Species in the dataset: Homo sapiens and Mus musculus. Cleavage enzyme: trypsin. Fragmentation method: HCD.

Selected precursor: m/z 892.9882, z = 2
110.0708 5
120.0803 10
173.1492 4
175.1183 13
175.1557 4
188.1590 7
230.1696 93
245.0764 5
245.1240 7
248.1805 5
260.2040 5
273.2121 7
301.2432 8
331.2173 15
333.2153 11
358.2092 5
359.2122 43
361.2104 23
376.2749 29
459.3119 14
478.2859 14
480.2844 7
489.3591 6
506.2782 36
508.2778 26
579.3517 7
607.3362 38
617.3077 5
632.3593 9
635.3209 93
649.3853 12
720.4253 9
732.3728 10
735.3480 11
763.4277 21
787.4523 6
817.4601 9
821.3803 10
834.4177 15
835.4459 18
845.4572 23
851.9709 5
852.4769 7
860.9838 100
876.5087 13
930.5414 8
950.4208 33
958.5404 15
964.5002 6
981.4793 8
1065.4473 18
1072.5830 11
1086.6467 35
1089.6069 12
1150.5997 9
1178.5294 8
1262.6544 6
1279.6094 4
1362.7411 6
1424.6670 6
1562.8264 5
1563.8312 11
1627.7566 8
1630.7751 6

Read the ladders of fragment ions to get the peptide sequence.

With a charge of 2+, the precursor at m/z 892.9882 amounts to 1783.962 Da as a neutral molecule.

b ladder, starting at 1.007 for a proton, read from the N-terminus:
b1 359.2122: +358.2049 = E with the terminal +229.16
b2 506.2782: +147.0660 = F
b3 635.3209: +129.0427 = E
b4 732.3728: +97.0519 = P
b5 845.4572: +113.0844 = L/I
b6 958.5404: +113.0832 = L/I
b7 1072.5830: +114.0426 = N
b8 1262.6544: +190.0714 = W(+3.99)
Between the last b ion and the whole peptide (MH+ - H2O): 504.30 = a mass that would fit K(+229.16) + M(+15.99)

Sequence with mass gaps: [TMT6plex]-EFEPLLNW[Trp->Kynurenin][504.30]. Leu and Ile weigh the same, so both are written L.

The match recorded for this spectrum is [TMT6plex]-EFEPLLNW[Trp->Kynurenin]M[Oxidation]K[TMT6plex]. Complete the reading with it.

504.30 = M[Oxidation]K[TMT6plex] (calculated 504.293)
Peptide mass: 1783.958 Da (calculated).

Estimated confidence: 90%
Fragment annotation:
ion	m/z
y1	376.2749
b1	359.2122
b2	506.2782
b3	635.3209
b4	732.3728
b5	845.4572
b6	958.5404
b7	1072.5830
b8	1262.6544
y2-64	459.3119
y3-64	649.3853
y4-64	763.4277
y5-64	876.5087
y7-64	1086.6467
b3-18	617.3077
a1	331.2173
a2	478.2859
a5	817.4601
a6	930.5414
precursor-64(2+)	860.9838
immonium F	120.0803
cleaved tag	230.1696